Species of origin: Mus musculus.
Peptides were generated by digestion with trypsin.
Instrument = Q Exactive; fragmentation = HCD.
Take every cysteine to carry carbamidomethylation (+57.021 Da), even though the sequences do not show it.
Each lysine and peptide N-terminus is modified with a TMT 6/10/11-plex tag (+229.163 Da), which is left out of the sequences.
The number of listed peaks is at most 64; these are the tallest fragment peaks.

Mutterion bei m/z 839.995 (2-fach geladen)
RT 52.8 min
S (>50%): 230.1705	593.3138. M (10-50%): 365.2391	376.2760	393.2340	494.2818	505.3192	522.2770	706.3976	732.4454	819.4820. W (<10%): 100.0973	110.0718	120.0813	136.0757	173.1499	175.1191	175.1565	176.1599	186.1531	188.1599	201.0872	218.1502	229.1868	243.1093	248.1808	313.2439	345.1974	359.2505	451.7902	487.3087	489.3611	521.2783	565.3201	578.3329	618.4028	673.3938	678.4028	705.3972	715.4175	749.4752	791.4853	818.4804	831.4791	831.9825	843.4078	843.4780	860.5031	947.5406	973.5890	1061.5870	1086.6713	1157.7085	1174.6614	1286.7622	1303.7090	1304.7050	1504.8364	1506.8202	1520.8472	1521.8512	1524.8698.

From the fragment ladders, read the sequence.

Neutral precursor mass: 1677.975 Da, from m/z 839.995 at charge 2+.

y ladder (C-terminus first), start = water + proton (19.018):
y1 376.2760: +357.2582 = K(+229.16)
y2 505.3192: +129.0432 = E
y3 618.4028: +113.0836 = L/I
y4 732.4454: +114.0426 = N
y5 860.5031: +128.0577 = Q
y6 973.5890: +113.0859 = L/I
y7 1086.6713: +113.0823 = L/I
y8 1157.7085: +71.0372 = A
y9 1286.7622: +129.0537 = E
MH+ - last y ion: 392.22 = Y with the terminal +229.16

We read the b series from the N-terminus, starting from a proton (1.007):
b1 393.2340: +392.2267 = Y with the terminal +229.16
b2 522.2770: +129.0430 = E
b3 593.3138: +71.0368 = A
b4 706.3976: +113.0838 = L/I
b5 819.4820: +113.0844 = L/I
b6 947.5406: +128.0586 = Q
b7 1061.5870: +114.0464 = N
b8 1174.6614: +113.0744 = L/I
b9 1303.7090: +129.0476 = E
What is left from the last b ion to MH+ less water: 357.26 = K(+229.16)

Match = YEALIQNLEK, mass (calc.) = 1677.971 Da. Telling L from I takes more than these masses.

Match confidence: high
Matched peaks: 230.1705 [intact tag]; 593.3138 [b3]; 376.2760 [y1]; 706.3976 [b4]; 522.2770 [b2]; 393.2340 [b1]; 505.3192 [y2]; 819.4820 [b5]; 365.2391 [a1]; 494.2818 [a2]; 732.4454 [y4]; 860.5031 [y5]; 618.4028 [y3]; 947.5406 [b6]; 973.5890 [y6]; 843.4780 [y5-17]; 1061.5870 [b7]; 565.3201 [a3]; 678.4028 [a4]; 1086.6713 [y7]; 1157.7085 [y8]; 136.0757 [immonium Y]; 1286.7622 [y9]; 831.9825 [precursor-17^2 iso1]; 715.4175 [y4-17]; 831.4791 [precursor-17^2]; 487.3087 [y2-18]; 1174.6614 [b8]; 791.4853 [a5]; 201.0872 [int. EA]; 243.1093 [int. QN]; 1303.7090 [b9]; 359.2505 [y1-17]